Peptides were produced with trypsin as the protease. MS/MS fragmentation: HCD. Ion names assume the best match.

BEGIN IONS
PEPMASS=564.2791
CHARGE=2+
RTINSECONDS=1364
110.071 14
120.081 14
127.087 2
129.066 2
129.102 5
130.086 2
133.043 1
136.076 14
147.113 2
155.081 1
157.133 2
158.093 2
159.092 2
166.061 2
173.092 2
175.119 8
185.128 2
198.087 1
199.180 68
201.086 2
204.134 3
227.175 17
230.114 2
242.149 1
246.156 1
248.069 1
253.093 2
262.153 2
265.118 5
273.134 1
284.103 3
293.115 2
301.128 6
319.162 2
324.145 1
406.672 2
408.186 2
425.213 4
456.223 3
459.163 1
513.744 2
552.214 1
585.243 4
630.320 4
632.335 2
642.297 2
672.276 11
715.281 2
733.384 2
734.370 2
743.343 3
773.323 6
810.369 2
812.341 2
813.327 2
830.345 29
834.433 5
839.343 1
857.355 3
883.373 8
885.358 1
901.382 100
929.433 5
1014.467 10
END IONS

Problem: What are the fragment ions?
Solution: 175.119 y1, 262.153 y2, 425.213 y3, 585.243 y4, 672.276 y5, 773.323 y6, 830.345 y7, 901.382 y8, 1014.467 y9, 227.175 b2, 158.093 y1-NH3, 408.186 y3-NH3, 812.341 y7-H2O, 406.672 y7-H2O++, 883.373 y8-H2O, 199.180 a2, 129.066 int AG, 157.133 int IA-CO, 185.128 int IA, 230.114 int AGT, 242.149 int IAG, 248.069 int SC(+57.02), 133.043 imm(C(cam)), 136.076 imm(Y)

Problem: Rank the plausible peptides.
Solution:
* IIAGTSC(+57.02)YSR (very strong)

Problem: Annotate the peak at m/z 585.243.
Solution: For m/z 585.243, the assignment is y4: the last 4 residues (CYSR), charge 1+.

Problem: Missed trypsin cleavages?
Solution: No missed sites.

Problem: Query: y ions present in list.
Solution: y1, y2, y3, y4, y5, y6, y7, y8 and y9.

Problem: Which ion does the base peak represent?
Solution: The m/z 901.382 peak is y8, meaning the last 8 residues (AGTSCYSR), charge 1+.